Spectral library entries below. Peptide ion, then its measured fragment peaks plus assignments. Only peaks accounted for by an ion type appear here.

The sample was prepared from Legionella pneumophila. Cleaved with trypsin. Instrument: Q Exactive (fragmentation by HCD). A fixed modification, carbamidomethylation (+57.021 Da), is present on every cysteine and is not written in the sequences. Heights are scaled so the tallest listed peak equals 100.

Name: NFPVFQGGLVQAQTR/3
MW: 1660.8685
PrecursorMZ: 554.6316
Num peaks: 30
101.07 14 imm(Q)
120.08 74 imm(F)
169.13 32 int PV-28
175.12 17 y1
197.13 31 int PV
228.13 14 int VQ
234.12 89 a2
262.12 21 b2
276.13 7 int FQ
276.17 9 y2
293.16 10 y5-18^2+
344.20 11 int FPV
359.17 5 b3
404.23 16 y3
458.24 7 b4
472.26 10 int PVFQ
475.26 51 y4
585.31 9 y5-18
586.30 23 y5-17
603.32 100 y5
702.39 41 y6
798.45 5 y7-17
815.47 8 y7
830.39 5 b8-17
847.41 9 b8
872.50 9 y8
929.52 30 y9
960.50 5 b9
1057.58 10 y10
1204.64 13 y11
Reliability: almost certain

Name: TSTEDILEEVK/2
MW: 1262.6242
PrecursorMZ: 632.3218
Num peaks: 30
102.06 9 imm(E)
129.10 21 y1-18
130.09 12 y1-17
147.11 36 y1
161.09 87 a2
171.08 36 b2-18
189.09 64 b2
203.10 29 int TE-28
213.09 16 int TE-18
231.10 20 int TE
246.18 38 y2
259.09 8 int EE
272.12 22 b3-18
328.11 23 int TED-18
346.12 21 int TED
357.21 12 y3-18
358.16 8 int EDI
372.18 14 int LEE
375.22 22 y3
471.25 13 int EDIL
486.26 7 y4-18
504.27 47 y4
529.27 14 y9-18^2+
617.35 67 y5
730.43 44 y6
845.46 100 y7
956.49 7 y8-18
974.50 59 y8
1075.55 68 y9
1162.59 11 y10
Reliability: almost certain